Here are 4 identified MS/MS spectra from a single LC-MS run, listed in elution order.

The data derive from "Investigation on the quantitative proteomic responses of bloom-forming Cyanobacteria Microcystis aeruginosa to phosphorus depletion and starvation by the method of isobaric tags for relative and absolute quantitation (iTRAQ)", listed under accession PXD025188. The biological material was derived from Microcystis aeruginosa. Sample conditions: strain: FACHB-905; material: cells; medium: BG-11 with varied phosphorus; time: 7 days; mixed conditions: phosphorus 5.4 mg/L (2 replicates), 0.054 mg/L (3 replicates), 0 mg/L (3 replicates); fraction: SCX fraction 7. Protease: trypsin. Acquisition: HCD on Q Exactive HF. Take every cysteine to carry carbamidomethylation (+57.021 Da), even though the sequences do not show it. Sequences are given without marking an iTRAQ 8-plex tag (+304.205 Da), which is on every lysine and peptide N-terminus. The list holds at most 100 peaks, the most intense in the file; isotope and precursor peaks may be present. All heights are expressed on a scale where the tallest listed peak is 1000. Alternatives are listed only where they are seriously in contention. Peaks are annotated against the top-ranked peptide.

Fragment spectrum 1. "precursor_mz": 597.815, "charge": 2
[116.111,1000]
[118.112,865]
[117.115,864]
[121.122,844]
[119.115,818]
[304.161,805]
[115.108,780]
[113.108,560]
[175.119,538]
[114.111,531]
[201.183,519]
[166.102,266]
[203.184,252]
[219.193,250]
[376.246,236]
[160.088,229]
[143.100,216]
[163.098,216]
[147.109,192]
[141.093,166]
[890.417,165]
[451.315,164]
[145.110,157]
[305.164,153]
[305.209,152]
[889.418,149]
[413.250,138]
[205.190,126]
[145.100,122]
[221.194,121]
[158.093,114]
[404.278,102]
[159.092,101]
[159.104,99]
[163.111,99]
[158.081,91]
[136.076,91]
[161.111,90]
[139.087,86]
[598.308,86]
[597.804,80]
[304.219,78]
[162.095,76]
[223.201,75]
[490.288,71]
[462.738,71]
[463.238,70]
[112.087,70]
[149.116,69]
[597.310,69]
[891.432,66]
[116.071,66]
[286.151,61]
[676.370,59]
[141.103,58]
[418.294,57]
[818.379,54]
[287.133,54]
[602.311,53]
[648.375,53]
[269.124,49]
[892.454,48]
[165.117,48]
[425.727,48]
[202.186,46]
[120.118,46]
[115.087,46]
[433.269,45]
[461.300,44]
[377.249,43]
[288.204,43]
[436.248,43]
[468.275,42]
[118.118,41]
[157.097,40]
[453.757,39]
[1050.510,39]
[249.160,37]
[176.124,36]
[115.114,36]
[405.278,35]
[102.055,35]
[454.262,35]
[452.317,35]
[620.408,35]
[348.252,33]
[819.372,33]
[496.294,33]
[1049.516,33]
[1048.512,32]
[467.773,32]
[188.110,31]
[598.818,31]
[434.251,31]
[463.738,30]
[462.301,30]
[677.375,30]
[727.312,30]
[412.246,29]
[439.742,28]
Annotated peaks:
m/z 116.11: tag reporter
m/z 118.11: tag reporter
m/z 117.12: tag reporter
m/z 121.12: tag reporter
m/z 119.12: tag reporter
m/z 304.16: y2
m/z 115.11: tag reporter
m/z 113.11: tag reporter
m/z 175.12: y1
m/z 114.11: tag reporter
m/z 376.25: b1
m/z 305.16: y2 isotope
m/z 158.09: y1-NH3
m/z 159.09: imm. W
m/z 490.29: b3
m/z 112.09: imm. R-NH3
m/z 597.31: precursor++
m/z 286.15: y2-H2O
m/z 676.37: b4
m/z 818.38: y7
m/z 287.13: y2-NH3
m/z 648.38: a4
m/z 120.12: tag reporter
m/z 433.27: b2
m/z 377.25: b1 isotope
m/z 118.12: tag reporter
m/z 176.12: y1 isotope
m/z 115.11: tag reporter
m/z 102.06: imm. E
m/z 348.25: a1
m/z 677.38: b4 isotope
Best match: AGGWVDER as its M+1 isotope (0.99)

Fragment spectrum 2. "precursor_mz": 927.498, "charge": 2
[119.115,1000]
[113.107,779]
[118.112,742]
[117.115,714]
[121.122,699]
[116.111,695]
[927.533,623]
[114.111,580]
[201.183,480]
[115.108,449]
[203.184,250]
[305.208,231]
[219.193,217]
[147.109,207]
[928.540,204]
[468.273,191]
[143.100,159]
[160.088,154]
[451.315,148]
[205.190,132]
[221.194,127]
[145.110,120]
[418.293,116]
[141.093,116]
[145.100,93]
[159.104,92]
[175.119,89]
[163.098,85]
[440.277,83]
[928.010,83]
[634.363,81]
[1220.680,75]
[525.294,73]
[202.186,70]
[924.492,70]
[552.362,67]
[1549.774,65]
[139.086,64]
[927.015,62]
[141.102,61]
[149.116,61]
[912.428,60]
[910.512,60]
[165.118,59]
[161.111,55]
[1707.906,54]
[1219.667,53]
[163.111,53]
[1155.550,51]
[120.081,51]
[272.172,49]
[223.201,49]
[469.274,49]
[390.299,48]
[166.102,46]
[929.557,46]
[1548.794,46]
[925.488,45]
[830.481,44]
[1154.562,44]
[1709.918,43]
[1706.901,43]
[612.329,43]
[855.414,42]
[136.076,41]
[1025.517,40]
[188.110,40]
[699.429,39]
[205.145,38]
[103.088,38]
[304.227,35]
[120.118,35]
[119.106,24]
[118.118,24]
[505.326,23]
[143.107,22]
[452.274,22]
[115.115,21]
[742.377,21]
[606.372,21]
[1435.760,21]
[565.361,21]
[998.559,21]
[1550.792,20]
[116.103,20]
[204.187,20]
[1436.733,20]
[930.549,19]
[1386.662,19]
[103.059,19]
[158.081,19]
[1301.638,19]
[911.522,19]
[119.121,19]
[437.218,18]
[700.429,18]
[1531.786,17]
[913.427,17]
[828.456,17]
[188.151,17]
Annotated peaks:
m/z 119.12: tag reporter
m/z 113.11: tag reporter
m/z 118.11: tag reporter
m/z 117.12: tag reporter
m/z 121.12: tag reporter
m/z 116.11: tag reporter
m/z 114.11: tag reporter
m/z 115.11: tag reporter
m/z 468.27: b1
m/z 451.32: y1
m/z 440.28: a1
m/z 525.29: b2
m/z 552.36: y2
m/z 912.43: b6
m/z 469.27: b1 isotope
m/z 1154.56: b8
m/z 612.33: b3
m/z 855.41: b5
m/z 136.08: imm. Y
m/z 1025.52: b7
m/z 699.43: y3
m/z 120.12: tag reporter
m/z 119.11: tag reporter
m/z 118.12: tag reporter
m/z 115.12: tag reporter
m/z 998.56: y6
m/z 116.10: tag reporter
m/z 1301.64: b9
m/z 119.12: tag reporter
m/z 700.43: y3 isotope
m/z 913.43: b6 isotope
Best match: YGSENGLEFTK as its M+1 isotope (0.99)

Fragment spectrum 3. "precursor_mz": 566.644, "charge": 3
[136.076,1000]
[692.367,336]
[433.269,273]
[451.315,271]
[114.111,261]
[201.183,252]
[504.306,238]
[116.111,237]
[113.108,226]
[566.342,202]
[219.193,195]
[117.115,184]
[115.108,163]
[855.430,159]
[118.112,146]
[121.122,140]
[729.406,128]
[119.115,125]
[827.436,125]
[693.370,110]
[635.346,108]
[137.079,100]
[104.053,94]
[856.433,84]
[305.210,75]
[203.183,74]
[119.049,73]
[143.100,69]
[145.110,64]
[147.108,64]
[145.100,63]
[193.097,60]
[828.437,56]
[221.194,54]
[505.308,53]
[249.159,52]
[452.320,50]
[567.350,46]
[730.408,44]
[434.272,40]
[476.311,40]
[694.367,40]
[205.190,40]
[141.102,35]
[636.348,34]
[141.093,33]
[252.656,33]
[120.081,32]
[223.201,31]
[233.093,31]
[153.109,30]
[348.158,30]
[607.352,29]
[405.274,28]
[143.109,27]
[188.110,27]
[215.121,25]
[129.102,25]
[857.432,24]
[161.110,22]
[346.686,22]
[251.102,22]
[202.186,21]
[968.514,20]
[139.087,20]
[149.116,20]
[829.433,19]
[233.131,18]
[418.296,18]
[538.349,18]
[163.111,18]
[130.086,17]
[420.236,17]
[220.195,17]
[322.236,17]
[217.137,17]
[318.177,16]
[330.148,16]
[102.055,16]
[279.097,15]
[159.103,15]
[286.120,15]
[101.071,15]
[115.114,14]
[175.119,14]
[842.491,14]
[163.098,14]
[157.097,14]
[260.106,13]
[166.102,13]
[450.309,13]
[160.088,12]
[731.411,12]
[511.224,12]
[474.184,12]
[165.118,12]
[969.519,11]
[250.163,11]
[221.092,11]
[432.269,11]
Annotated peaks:
m/z 136.08: imm. Y
m/z 692.37: b4
m/z 433.27: b1
m/z 451.32: y1
m/z 114.11: tag reporter
m/z 504.31: b2
m/z 116.11: tag reporter
m/z 113.11: tag reporter
m/z 117.12: tag reporter
m/z 115.11: tag reporter
m/z 855.43: b5
m/z 118.11: tag reporter
m/z 121.12: tag reporter
m/z 729.41: y3
m/z 119.12: tag reporter
m/z 827.44: a5
m/z 693.37: b4 isotope
m/z 635.35: b3
m/z 137.08: imm. Y isotope
m/z 104.05: imm. M
m/z 856.43: b5 isotope
m/z 305.21: tag ion
m/z 193.10: internal-GY-CO
m/z 828.44: a5 isotope
m/z 505.31: b2 isotope
m/z 452.32: y1 isotope
m/z 730.41: y3 isotope
m/z 434.27: b1 isotope
m/z 476.31: a2
m/z 694.37: b4 2nd isotope
m/z 636.35: b3 isotope
m/z 607.35: a3
m/z 405.27: a1
m/z 857.43: b5 2nd isotope
m/z 251.10: internal-YD-CO
m/z 968.51: b6
m/z 829.43: a5 2nd isotope
m/z 279.10: internal-YD
m/z 101.07: imm. Q
m/z 115.11: tag reporter
m/z 842.49: y4
m/z 260.11: internal-AMG
m/z 731.41: y3 2nd isotope
m/z 969.52: b6 isotope
m/z 221.09: internal-GY
Best match: QAMGYIYDK as its M+1 isotope (0.99)

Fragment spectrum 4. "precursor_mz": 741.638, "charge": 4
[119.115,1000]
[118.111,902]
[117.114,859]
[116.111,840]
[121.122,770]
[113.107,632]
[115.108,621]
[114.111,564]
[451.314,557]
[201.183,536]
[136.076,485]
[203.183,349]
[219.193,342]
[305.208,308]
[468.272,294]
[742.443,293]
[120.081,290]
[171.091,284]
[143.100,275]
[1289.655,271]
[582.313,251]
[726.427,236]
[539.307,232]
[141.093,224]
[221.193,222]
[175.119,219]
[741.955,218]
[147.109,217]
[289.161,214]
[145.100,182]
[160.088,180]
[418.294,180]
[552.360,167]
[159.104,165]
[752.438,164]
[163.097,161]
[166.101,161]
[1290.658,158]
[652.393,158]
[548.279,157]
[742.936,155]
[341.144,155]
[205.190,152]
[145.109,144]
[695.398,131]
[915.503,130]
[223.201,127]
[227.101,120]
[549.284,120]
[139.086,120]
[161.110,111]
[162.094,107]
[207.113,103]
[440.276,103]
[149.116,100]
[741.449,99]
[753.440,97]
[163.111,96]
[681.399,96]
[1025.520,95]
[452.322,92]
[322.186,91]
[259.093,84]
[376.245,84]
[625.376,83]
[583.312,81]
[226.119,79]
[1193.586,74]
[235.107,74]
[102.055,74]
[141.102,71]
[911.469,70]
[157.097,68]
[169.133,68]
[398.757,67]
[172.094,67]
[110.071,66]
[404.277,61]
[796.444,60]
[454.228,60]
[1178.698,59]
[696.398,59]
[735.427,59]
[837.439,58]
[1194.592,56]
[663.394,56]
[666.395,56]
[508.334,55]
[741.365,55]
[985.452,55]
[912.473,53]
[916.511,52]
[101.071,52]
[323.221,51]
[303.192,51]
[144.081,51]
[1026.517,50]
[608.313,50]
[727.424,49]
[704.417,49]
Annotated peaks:
m/z 119.12: tag reporter
m/z 118.11: tag reporter
m/z 117.11: tag reporter
m/z 116.11: tag reporter
m/z 121.12: tag reporter
m/z 113.11: tag reporter
m/z 115.11: tag reporter
m/z 114.11: tag reporter
m/z 451.31: y1
m/z 136.08: imm. Y
m/z 305.21: tag ion
m/z 468.27: b1
m/z 582.31: b2
m/z 552.36: y2
m/z 752.44: y4
m/z 341.14: internal-PEN
m/z 695.40: b3
m/z 915.50: y5
m/z 440.28: a1
m/z 753.44: y4 isotope
m/z 681.40: y3
m/z 1025.52: b7
m/z 583.31: b2 isotope
m/z 226.12: internal-GPA
m/z 102.06: imm. E
m/z 911.47: b5
m/z 796.44: b4
m/z 454.23: internal-PENI
m/z 696.40: b3 isotope
m/z 663.39: y3-H2O
m/z 912.47: b5 isotope
m/z 916.51: y5 isotope
m/z 1026.52: b7 isotope
Best match: YNITN(deam)GGPAPENITDAIYAETK as its M+2 isotope (0.90)